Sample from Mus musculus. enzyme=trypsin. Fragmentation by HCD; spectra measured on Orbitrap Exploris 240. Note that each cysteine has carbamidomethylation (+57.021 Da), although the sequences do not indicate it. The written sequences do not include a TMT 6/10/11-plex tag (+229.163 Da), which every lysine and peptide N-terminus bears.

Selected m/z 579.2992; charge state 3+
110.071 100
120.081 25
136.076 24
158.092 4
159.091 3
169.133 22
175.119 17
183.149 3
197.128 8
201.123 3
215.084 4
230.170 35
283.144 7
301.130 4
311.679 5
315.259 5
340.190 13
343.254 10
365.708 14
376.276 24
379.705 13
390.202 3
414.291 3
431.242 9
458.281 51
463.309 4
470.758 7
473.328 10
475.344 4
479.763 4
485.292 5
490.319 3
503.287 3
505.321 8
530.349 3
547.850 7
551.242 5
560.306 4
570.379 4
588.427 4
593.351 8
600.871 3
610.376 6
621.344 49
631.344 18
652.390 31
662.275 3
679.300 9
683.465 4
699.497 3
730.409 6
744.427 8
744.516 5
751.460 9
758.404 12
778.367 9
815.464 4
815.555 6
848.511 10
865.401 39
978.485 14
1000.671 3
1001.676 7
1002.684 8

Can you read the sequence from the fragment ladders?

With m/z 579.2992 and charge 3+, the precursor has a neutral mass of 1734.876 Da.

y ladder from the C-terminus, baseline water + proton = 19.018:
y1 175.119: +156.101 = R
y ion 551.242: +376.123 = an open gap
y ion 679.300: +128.058 = Q
y ion 778.367: +99.067 = V
y ion 865.401: +87.034 = S
y ion 978.485: +113.084 = L/I
The last y ion falls 757.40 short of MH+, which corresponds to an open gap

The b series is read from the N-terminus and starts from a proton (1.007):
b1 343.254: +342.247 = L/I with the terminal +229.16
b2 458.281: +115.027 = D
b3 621.344: +163.063 = Y
b4 758.404: +137.060 = H

That gives LDYHLSVQ<376.123>R; these steps do not settle the rest. Leu and Ile weigh the same, so both are written L.

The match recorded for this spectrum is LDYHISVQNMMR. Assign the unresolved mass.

- NMM: calculated 376.124, observed 376.123
Its calculated mass is 1734.875 Da, and the precursor gives 1734.876.

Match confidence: very high
Peak annotations: 110.071 [imm(H)]; 136.076 [imm(Y)]; 158.092 [y1-17]; 175.119 [y1]; 201.123 [internal IS]; 230.170 [intact tag]; 301.130 [internal YH]; 315.259 [a1]; 343.254 [b1]; 379.705 [b4^2]; 458.281 [b2]; 470.758 [b6-18^2]; 479.763 [b6^2]; 551.242 [y4]; 593.351 [a3]; 621.344 [b3]; 662.275 [y5-17]; 679.300 [y5]; 730.409 [a4]; 758.404 [b4]; 778.367 [y6]; 865.401 [y7]; 978.485 [y8]